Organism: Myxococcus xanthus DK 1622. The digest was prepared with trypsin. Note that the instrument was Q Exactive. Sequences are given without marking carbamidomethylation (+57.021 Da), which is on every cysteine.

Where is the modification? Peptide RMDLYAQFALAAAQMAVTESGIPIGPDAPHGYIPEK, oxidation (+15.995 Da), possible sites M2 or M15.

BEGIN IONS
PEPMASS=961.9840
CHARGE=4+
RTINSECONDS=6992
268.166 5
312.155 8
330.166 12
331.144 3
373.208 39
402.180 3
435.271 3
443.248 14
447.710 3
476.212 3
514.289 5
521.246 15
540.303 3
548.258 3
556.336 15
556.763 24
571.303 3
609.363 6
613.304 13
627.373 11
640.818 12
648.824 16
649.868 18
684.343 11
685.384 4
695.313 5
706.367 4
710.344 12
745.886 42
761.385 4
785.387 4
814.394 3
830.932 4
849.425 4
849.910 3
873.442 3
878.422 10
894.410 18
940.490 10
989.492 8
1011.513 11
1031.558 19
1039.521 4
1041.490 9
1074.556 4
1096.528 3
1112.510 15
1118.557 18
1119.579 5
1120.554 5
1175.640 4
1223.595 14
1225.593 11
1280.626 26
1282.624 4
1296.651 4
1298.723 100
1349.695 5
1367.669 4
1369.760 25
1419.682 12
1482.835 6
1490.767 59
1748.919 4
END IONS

Fits M2, not M15: b_9^2+ at 556.763, b_11^2+ at 648.824 and b_7 at 894.410. Answer: M2 (RM[Oxidation]DLYAQFALAAAQMAVTESGIPIGPDAPHGYIPEK).

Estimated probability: 99%
Peak identities:
m/z 268.166: int(GIP)
m/z 312.155: int(VTE-H2O)
m/z 330.166: int(VTE)
m/z 331.144: int(AQM)
m/z 373.208: y_3
m/z 402.180: int(AAQM)
m/z 447.710: b_7^2+
m/z 521.246: b_8^2+
m/z 548.258: b_9-NH3^2+
m/z 556.763: b_9^2+
m/z 613.304: b_10^2+
m/z 640.818: y_12^2+
m/z 648.824: b_11^2+
m/z 684.343: b_12^2+
m/z 695.313: b_5
m/z 706.367: y_6
m/z 745.886: y_14^2+
m/z 830.932: y_16^2+
m/z 849.425: b_15^2+
m/z 894.410: b_7
m/z 940.490: y_8
m/z 989.492: y_19^2+
m/z 1011.513: y_9
m/z 1041.490: b_8
m/z 1074.556: y_21^2+
m/z 1112.510: b_9
m/z 1120.554: b_32^3+
m/z 1223.595: y_11
m/z 1225.593: b_10
m/z 1280.626: y_12
m/z 1296.651: b_11
m/z 1367.669: b_12
m/z 1490.767: y_14